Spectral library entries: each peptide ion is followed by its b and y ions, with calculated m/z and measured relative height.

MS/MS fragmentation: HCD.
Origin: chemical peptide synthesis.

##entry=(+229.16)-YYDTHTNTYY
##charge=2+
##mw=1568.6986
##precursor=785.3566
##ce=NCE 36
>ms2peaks
> 182.081 20 <y1>;
> 345.145 40 <y2>;
> 393.234 100 <b1>;
> 455.219 250 <b5²⁺>;
> 505.743 220 <b6²⁺>;
> 556.297 70 <b2>;
> 562.764 160 <b7²⁺>;
> 613.288 70 <b8²⁺>;
> 671.324 999 <b3>;
> 772.371 689 <b4>;
> 909.430 120 <b5>;
> 1010.478 20 <b6>;
> 1124.521 10 <b7>

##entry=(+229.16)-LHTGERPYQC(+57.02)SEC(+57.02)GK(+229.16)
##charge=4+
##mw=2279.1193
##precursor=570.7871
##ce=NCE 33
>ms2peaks
> 217.152 20 <y2²⁺>;
> 240.660 50 <b2²⁺>;
> 291.184 60 <b3²⁺>;
> 297.168 240 <y3²⁺>;
> 319.695 10 <b4²⁺>;
> 343.254 40 <b1>;
> 376.276 210 <y1>;
> 433.297 999 <y2>;
> 437.905 220 <b9³⁺>;
> 462.267 70 <b6²⁺>;
> 480.313 90 <b2>;
> 491.249 130 <b10³⁺>;
> 505.241 30 <y10³⁺>;
> 563.273 30 <b12³⁺>;
> 567.263 20 <y12³⁺>;
> 592.325 160 <b8²⁺>;
> 593.328 959 <y3>;
> 656.354 579 <b9²⁺>;
> 722.370 320 <y4>;
> 736.369 220 <b10²⁺>;
> 779.885 230 <b11²⁺>;
> 809.402 70 <y5>;
> 821.879 20 <y11²⁺>;
> 844.407 400 <b12²⁺>

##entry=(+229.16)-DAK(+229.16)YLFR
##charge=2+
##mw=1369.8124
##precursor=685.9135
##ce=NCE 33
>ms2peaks
> 175.119 390 <y1>;
> 322.187 50 <y2>;
> 345.197 150 <b1>;
> 416.234 30 <b2>;
> 435.271 30 <y3>;
> 468.781 60 <b4²⁺>;
> 478.300 20 <y5²⁺>;
> 513.819 999 <y6²⁺>;
> 525.323 130 <b5²⁺>;
> 598.335 70 <y4>;
> 598.858 130 <b6²⁺>;
> 773.492 30 <b3>;
> 936.555 30 <b4>;
> 955.593 20 <y5>;
> 1026.630 90 <y6>;
> 1049.640 40 <b5>;
> 1196.708 100 <b6>

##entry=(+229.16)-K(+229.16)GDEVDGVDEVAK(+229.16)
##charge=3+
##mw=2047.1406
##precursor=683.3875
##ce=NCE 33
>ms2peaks
> 294.218 30 <b1²⁺>;
> 376.276 220 <y1>;
> 380.242 470 <b3²⁺>;
> 444.763 260 <b4²⁺>;
> 445.263 100 <y6²⁺>;
> 447.313 500 <y2>;
> 494.297 150 <b5²⁺>;
> 546.381 270 <y3>;
> 551.811 999 <b6²⁺>;
> 580.322 420 <b7²⁺>;
> 580.822 210 <y9²⁺>;
> 587.428 20 <b1>;
> 629.856 280 <b8²⁺>;
> 675.424 300 <y4>;
> 687.369 609 <b9²⁺>;
> 751.891 460 <b10²⁺>;
> 759.477 50 <b3>;
> 790.451 340 <y5>;
> 801.425 140 <b11²⁺>;
> 836.943 50 <b12²⁺>;
> 888.519 30 <b4>;
> 889.519 50 <y6>;
> 946.541 639 <y7>;
> 987.588 20 <b5>;
> 1061.568 80 <y8>;
> 1102.615 60 <b6>;
> 1159.636 30 <b7>;
> 1160.636 40 <y9>;
> 1258.704 20 <b8>;
> 1289.679 50 <y10>;
> 1373.731 20 <b9>;
> 1502.774 20 <b10>

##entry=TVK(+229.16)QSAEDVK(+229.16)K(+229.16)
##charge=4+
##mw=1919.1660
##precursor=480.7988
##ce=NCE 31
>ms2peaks
> 201.123 90 <b2>;
> 245.183 20 <y2³⁺>;
> 279.694 60 <b3²⁺>;
> 343.724 20 <b4²⁺>;
> 367.270 60 <y2²⁺>;
> 376.276 90 <y1>;
> 416.805 160 <y3²⁺>;
> 474.318 140 <y4²⁺>;
> 538.839 360 <y5²⁺>;
> 558.381 110 <b3>;
> 574.024 549 <y9³⁺>;
> 574.358 999 <y6²⁺>;
> 617.874 380 <y7²⁺>;
> 681.903 100 <y8²⁺>

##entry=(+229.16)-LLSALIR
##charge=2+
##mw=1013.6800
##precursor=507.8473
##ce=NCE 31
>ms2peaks
> 175.119 869 <y1>;
> 288.203 40 <y2>;
> 343.254 250 <b1>;
> 401.287 20 <y3>;
> 456.338 130 <b2>;
> 472.324 40 <y4>;
> 543.370 120 <b3>;
> 559.356 160 <y5>;
> 614.407 539 <b4>;
> 672.440 310 <y6>;
> 727.492 999 <b5>;
> 840.576 320 <b6>

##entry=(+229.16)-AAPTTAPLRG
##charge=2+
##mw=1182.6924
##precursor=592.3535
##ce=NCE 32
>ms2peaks
> 232.140 50 <y2>;
> 442.277 150 <y4>;
> 513.314 60 <y5>;
> 554.837 420 <b9²⁺>;
> 570.345 569 <b4>;
> 614.362 50 <y6>;
> 671.393 300 <b5>;
> 742.430 999 <b6>;
> 952.567 80 <b8>

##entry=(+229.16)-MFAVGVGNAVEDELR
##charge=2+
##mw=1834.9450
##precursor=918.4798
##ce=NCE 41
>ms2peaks
> 175.119 759 <y1>;
> 288.203 719 <y2>;
> 361.211 999 <b1>;
> 417.246 719 <y3>;
> 508.279 869 <b2>;
> 532.273 240 <y4>;
> 579.316 849 <b3>;
> 661.315 60 <y5>;
> 678.385 340 <b4>;
> 735.406 519 <b5>;
> 760.384 50 <y6>;
> 831.421 80 <y7>;
> 834.474 130 <b6>;
> 891.496 110 <b7>;
> 945.464 30 <y8>;
> 1002.485 120 <y9>;
> 1005.539 100 <b8>;
> 1076.576 70 <b9>;
> 1101.553 40 <y10>;
> 1158.575 180 <y11>;
> 1175.644 10 <b10>;
> 1257.643 80 <y12>;
> 1328.680 80 <y13>;
> 1419.714 10 <b12>;
> 1475.749 70 <y14>